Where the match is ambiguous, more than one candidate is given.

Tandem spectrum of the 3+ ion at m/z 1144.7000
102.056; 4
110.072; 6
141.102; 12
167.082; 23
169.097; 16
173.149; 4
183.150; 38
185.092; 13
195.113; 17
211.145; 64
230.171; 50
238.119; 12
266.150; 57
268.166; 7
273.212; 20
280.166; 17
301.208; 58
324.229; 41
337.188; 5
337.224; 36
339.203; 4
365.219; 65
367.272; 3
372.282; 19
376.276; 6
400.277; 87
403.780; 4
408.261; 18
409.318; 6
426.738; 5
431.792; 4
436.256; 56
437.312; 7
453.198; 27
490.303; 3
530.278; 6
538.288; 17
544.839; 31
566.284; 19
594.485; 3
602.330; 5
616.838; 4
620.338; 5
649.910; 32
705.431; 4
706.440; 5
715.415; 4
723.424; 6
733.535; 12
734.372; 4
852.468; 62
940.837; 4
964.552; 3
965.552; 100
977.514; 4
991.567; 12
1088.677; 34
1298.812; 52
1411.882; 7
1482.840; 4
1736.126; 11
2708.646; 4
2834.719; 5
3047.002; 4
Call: [TMT6plex]-AVPPEEIPPAVAPSIPLLLPLPEEK[TMT6plex]K[TMT6plex], probability 0.90
Error: +3.4 ppm
Intensity explained: 83%
Bond coverage: 11 of 25
Protein match: Titin (Ttn, A2ASS6)
Organism: Mus musculus
Measured neutral mass: 3431.078 Da
Stretches of unproven order: P3-E5, P8-L18, P20-L21, P22-E23
Identified fragments:
  965.552 b7
  400.277 b2
  365.219 internal PPAV
  211.145 internal IP
  852.468 b6
  301.208 b1
  266.150 internal PPA
  436.256 internal PPAVA
  1298.812 y7
  230.171 cleaved tag
  324.229 internal IPL
  183.150 internal IP-CO
  1088.677 y5
  649.910 y7 2+
  544.839 y5 2+
  453.198 internal PPEE
  167.082 internal PS-H2O
  273.212 a1
  372.282 a2
  566.284 internal PPEEI
  195.113 internal PP
  169.097 internal PA
  185.092 internal PS
  733.535 y2
  141.102 internal PA-CO
  1411.882 y8
  268.166 internal PAV
  437.312 internal IPLL
  376.276 y1
  723.424 b5
  431.792 y3 2+
  339.203 internal PAVA
  102.056 Imm-E
  367.272 y2 2+

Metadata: The biological source of the sample is Mus musculus. Sample conditions: strain: C57BL/6 background; material: tibialis anterior muscle; health: mixed: healthy and Duchenne muscular dystrophy models; multiplexed genotypes: wild type, mdx, mdx52 (3 mice each); fraction: IEF fraction 49. Digestion of the proteins employed trypsin. MS/MS on Q Exactive, fragmentation by HCD.